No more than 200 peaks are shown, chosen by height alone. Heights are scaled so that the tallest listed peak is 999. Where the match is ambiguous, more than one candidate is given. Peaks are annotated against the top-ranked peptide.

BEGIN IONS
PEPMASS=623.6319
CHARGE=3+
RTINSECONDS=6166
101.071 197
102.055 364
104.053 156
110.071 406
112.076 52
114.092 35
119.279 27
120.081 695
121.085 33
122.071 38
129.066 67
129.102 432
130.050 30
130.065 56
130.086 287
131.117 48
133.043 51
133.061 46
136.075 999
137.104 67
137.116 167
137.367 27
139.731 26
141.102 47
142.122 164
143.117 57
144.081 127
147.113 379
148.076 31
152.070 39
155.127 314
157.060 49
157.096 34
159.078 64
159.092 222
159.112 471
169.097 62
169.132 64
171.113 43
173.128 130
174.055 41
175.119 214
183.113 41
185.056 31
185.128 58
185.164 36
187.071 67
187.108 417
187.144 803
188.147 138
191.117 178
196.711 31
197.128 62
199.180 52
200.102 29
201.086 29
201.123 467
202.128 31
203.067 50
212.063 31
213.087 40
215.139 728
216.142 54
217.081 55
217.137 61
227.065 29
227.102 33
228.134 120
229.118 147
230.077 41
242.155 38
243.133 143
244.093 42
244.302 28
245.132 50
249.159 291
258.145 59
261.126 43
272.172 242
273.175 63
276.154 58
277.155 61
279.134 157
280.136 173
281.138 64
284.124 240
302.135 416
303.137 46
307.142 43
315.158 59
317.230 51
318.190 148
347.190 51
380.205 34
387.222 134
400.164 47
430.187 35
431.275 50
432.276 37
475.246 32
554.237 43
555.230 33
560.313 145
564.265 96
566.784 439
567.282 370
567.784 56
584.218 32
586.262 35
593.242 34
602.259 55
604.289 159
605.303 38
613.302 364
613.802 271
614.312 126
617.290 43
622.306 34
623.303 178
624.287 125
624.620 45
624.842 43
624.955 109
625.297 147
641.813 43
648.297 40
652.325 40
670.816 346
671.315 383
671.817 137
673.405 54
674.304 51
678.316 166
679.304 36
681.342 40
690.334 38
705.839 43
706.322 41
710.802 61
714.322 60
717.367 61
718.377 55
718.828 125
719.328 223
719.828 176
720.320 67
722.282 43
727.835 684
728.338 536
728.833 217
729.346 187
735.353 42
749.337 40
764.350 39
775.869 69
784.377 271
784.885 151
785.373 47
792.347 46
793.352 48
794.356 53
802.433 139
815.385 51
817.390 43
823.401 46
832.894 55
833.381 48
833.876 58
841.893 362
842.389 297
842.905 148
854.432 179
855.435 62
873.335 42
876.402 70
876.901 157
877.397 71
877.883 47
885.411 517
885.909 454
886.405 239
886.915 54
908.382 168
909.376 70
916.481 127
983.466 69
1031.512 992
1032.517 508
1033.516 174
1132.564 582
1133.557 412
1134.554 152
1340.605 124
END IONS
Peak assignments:
  147.113 y1
  276.154 y2
  347.190 y3
  475.246 y4
  604.289 y5
  717.367 y6
  854.432 y7
  613.302 y10(2+)
  1340.605 y11
  670.816 y11(2+)
  727.835 y12(2+)
  784.377 y13(2+)
  841.893 y14(2+)
  885.411 y15(2+)
  187.108 b2
  302.135 b3
  129.102 y1-H2O
  130.086 y1-NH3
  258.145 y2-H2O
  130.065 y2-NH3(2+)
  718.828 y12-H2O(2+)
  719.328 y12-NH3(2+)
  775.869 y13-NH3(2+)
  832.894 y14-H2O(2+)
  833.381 y14-NH3(2+)
  876.402 y15-H2O(2+)
  876.901 y15-NH3(2+)
  169.097 b2-H2O
  284.124 b3-H2O
  159.112 a2
  101.071 Q immonium
  102.055 E immonium
  110.071 H immonium
  159.092 W immonium
  303.137 b3 M+1
  613.802 y10(2+) M+1
  671.315 y11(2+) M+1
  671.817 y11(2+) M+2
  719.828 y12-NH3(2+) M+1
  728.338 y12(2+) M+1
  728.833 y12(2+) M+2
  784.885 y13(2+) M+1
  833.876 y14-NH3(2+) M+1
  842.389 y14(2+) M+1
  855.435 y7 M+1
  877.397 y15-NH3(2+) M+1
  885.909 y15(2+) M+1
  886.405 y15(2+) M+2
Peptide candidates:
#1 VSDINN(+0.98)GWQHLEQAEK	strong, 95%
Molecular formula: C80H121N23O29
Share of listed intensity explained: 40%
Bonds covered: 13 of 15
Protein: Alpha-actinin-4 (ACTN4, O43707)
Species: Homo sapiens
Observed mass: 1867.874 Da
Stretches of unproven order: G7-Q9

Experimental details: Sample from Homo sapiens. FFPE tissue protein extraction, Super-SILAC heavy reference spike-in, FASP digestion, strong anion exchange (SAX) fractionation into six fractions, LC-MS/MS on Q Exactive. The sample: material: prostate tissue (FFPE radical prostatectomy); extract: whole cell protein extract, SAX fractionated; method: Super-SILAC spike-in reference, Q Exactive. Fragmentation = HCD.